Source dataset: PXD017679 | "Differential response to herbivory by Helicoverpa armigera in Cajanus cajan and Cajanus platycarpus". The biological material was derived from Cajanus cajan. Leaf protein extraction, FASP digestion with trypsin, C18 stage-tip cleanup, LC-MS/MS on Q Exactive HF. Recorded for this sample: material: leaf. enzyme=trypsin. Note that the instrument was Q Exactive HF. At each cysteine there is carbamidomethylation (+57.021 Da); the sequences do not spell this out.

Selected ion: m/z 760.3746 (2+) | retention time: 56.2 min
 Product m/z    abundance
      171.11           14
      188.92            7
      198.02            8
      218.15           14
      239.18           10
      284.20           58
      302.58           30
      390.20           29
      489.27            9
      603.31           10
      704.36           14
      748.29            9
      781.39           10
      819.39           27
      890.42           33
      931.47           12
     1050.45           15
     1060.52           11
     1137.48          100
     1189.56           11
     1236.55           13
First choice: LGLVSCADTNVGDAK - almost certain, 99%
PTMs: only the fixed ones
Elemental formula: C62H106N18O24S
Theoretical neutral mass: 1518.7348 Da
Error: -0.1 ppm
Intensity explained: 76%
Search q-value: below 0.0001
Protein's organism: Cajanus cajan
Observed mass: 1518.735 Da
Fragment assignments: 218.15 = y_2; 390.20 = y_4; 489.27 = y_5; 603.31 = y_6; 704.36 = y_7; 819.39 = y_8; 890.42 = y_9; 1050.45 = y_10; 1137.48 = y_11; 1236.55 = y_12; 171.11 = b_2; 284.20 = b_3